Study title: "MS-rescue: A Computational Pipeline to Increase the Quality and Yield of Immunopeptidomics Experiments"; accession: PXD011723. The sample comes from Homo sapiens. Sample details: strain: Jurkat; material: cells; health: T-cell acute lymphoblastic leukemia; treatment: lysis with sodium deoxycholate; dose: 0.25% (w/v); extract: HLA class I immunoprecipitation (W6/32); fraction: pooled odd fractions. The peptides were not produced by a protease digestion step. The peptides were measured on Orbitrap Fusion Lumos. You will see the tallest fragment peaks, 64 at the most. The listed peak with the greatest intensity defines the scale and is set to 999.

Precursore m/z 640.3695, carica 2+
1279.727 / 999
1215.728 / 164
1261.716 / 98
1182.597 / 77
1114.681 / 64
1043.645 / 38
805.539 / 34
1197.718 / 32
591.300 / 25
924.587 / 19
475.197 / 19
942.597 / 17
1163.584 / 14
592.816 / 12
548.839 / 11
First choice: VPRKPVKHTAM(ox) 90%
Mods: oxidation on M11
Precursor error: +1.1 ppm
Backbone bonds with an ion: 4 of 10
Species: Homo sapiens
Neutral mass: 1278.724 Da
Stretches of unproven order: V1-K7
Labelled peaks: p at 1279.73; b10 at 1114.68; b9 at 1043.65; b7 at 805.54; b8-H2O at 924.59; y4 at 475.20; b8 at 942.60; b10-H2O++ at 548.84